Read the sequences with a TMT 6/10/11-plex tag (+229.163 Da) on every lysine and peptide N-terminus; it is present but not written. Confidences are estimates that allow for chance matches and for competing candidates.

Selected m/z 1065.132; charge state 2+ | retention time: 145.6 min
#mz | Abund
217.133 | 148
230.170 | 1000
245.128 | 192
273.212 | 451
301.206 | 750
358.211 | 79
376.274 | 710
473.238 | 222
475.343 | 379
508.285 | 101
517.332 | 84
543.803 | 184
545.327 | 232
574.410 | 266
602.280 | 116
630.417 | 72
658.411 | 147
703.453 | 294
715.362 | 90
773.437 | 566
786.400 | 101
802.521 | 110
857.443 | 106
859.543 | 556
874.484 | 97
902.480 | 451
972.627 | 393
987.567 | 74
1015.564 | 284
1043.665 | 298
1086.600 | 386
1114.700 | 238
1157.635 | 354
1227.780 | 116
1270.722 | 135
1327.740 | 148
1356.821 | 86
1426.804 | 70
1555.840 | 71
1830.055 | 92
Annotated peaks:
* 376.274 = y(1) +K
* 475.343 = y(2) +V
* 574.410 = y(3) +V
* 703.453 = y(4) +E
* 802.521 = y(5) +V
* 859.543 = y(6) +G
* 972.627 = y(7) +L
* 1043.665 = y(8) +A
* 1114.700 = y(9) +A
* 1227.780 = y(10) +L
* 1356.821 = y(11) +E
* 301.206 = b(1) +A
* 545.327 = b(3) +PF
* 658.411 = b(4) +L
* 773.437 = b(5) +D
* 902.480 = b(6) +E
* 1015.564 = b(7) +L
* 1086.600 = b(8) +A
* 1157.635 = b(9) +A
* 1270.722 = b(10) +L
* 1327.740 = b(11) +G
* 1426.804 = b(12) +V
* 1555.840 = b(13) +E
* 273.212 = a(1)
* 517.332 = a(3)
* 630.417 = a(4)
* 874.484 = a(6)
* 987.567 = a(7)
* 217.133 = int. PF-CO
* 245.128 = int. PF
* 358.211 = int. PFL
* 473.238 = int. PFLD
* 602.280 = int. PFLDE
* 715.362 = int. PFLDEL
* 230.170 = intact tag
Peptide: APFLDELAALGVEVVK
Confidence in the match: 99%
Modified residues: only the fixed ones
Calculated monoisotopic mass: 2128.2549 Da
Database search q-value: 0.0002
Precursor neutral mass: 2128.249 Da
Order not fixed by the main ion series: P2-F3

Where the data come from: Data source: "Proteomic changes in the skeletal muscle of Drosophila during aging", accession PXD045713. Origin (species): Drosophila melanogaster. Experimental condition: run type: fraction series; strain: w1118; material: thorax (skeletal muscle), male; mixed conditions: age 1 week and 8 weeks; fraction: 2. Digest: trypsin. Data were collected with HCD fragmentation on Orbitrap Fusion.